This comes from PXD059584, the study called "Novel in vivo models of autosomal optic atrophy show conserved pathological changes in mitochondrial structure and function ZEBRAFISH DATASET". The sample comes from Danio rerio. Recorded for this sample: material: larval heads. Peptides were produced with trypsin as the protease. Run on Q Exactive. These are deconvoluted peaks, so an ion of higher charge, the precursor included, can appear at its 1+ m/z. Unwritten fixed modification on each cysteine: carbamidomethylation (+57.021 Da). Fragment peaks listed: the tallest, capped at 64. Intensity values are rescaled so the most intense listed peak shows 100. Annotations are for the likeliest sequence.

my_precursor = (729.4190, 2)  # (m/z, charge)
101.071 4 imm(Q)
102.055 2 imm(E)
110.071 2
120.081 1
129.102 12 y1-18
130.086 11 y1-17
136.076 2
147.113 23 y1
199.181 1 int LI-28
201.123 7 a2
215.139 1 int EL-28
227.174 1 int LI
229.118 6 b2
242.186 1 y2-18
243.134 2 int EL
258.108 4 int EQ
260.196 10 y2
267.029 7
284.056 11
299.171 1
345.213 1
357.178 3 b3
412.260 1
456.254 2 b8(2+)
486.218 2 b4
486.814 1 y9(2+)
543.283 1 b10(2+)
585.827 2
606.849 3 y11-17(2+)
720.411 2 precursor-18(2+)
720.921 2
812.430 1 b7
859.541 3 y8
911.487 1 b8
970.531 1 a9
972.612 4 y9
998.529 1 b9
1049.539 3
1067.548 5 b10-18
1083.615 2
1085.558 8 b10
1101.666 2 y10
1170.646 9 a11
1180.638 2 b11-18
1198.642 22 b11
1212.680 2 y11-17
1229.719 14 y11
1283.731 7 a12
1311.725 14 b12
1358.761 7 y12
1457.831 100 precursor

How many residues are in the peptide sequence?
13 residues long.

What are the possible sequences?
VEQELGRVSSLIK
Estimated confidence: 99%

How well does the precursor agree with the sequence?
By calculation the m/z is 729.4197, which means an error of -1.0 ppm.

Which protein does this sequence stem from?
ATP synthase peripheral stalk subunit OSCP, mitochondrial (atp5po, Q6DRD1), residues 55 to 67.

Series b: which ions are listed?
b2, b3, b4, b7, b8, b9, b10, b11 and b12.

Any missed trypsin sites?
1 missed: after R7.